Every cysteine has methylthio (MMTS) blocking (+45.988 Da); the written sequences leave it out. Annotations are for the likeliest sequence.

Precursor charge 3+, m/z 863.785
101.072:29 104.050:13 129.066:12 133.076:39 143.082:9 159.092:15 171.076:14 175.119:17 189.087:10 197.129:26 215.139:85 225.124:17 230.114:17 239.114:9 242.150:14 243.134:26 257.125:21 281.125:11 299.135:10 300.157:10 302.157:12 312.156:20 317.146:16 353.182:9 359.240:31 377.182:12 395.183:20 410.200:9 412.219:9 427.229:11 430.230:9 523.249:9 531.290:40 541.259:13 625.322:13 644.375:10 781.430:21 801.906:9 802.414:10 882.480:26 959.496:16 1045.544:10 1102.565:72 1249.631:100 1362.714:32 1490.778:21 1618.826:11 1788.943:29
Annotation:
175.12  y1+
359.24  y3+
531.29  y5+
644.38  y6+
781.43  y7+
882.48  y8+
1045.54  y9+
1102.57  y10+
1249.63  y11+
625.32  y11++
1362.71  y12+
1490.78  y13+
1618.83  y14+
1788.94  y16+
959.50  y17++
243.13  b2+
225.12  b2-H2O+
312.16  b3-H2O+
541.26  b5-H2O+
215.14  a2+
171.08  ST-H2O internal
189.09  ST internal
230.11  TQ internal
239.11  TH internal
242.15  QI internal
257.13  QQ internal
299.14  STQ-H2O internal
300.16  IEG internal
317.15  STQ internal
427.23  GIQQ internal
430.23  ISTQ internal
101.07  Q immonium
Suggested sequence: EISTQIEGIQQIFGYTHIGDALR [confident, 99%]
Molecular formula: C115H181N31O37; Bond coverage: 15 of 22; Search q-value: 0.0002; Protein: Collagen alpha-6(VI) chain (Col6a6, Q8C6K9); Protein positions: 1061-1083; Order not shown by the fragments: E1-I2, S3-I6, G8-I9, G19-D20, A21-L22

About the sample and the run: The sample is from Mus musculus. Sample details: strain: C57BL/6; material: pancreas; health: normal; extract: extracellular matrix proteins. Digestion: trypsin. Instrument: Q Exactive HF-X.